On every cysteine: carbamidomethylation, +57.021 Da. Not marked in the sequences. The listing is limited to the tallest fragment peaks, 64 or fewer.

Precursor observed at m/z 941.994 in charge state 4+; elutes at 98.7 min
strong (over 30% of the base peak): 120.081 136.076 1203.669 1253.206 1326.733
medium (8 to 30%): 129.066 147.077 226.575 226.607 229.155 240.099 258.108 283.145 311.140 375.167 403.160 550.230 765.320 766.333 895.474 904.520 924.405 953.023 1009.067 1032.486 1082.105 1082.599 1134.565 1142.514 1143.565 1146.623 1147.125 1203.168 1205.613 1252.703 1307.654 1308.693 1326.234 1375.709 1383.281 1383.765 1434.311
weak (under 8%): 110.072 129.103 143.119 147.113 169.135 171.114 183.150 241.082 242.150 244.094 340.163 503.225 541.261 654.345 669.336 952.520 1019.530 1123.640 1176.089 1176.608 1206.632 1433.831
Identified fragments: y1 +K at 147.113, y13(2+) at 895.474, y16(2+) +FIL at 1082.105, y17(2+) +E at 1146.623, y18(2+) +I at 1203.168, y19(2+) +V at 1252.703, y20(2+) +F at 1326.234, b2 +EQ at 258.108, y1-H2O at 129.103, b2-H2O at 240.099, b2-NH3 at 241.082, b3-H2O at 403.160, b4-H2O at 550.230, H immonium at 110.072, F immonium at 120.081, Y immonium at 136.076, y16(2+)+i at 1082.599, y17(2+)+i at 1147.125, y18(2+)+i at 1203.669, y20(2+)+i at 1326.733
Rank 1: EQYFASSSTLFVIEFILFHYVEIRRWQDIK
Certainty: very likely
Lower-ranked matches: none in contention
Modified residues: none; Calculated monoisotopic mass: 3763.9403 Da; Matched intensity: 50%; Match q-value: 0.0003; Precursor neutral mass: 3763.947 Da
Further peaks fit a co-eluting peptide: INGLDGVGEGNDLYPGGQYFDPLGLADDPVTFAELK/4 at m/z 942.46, with y8 at 904.520, y10 at 1134.565, y11 at 1205.613, y13 at 1375.709

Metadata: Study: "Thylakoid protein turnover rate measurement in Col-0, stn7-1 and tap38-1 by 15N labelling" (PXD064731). The biological material was derived from Arabidopsis thaliana. Sample conditions: strain: Col-0; genotype: wild type; treatment: 15N metabolic labelling. The protease used was trypsin. Fragmentation was carried out by HCD, with Orbitrap Exploris 240 as the instrument.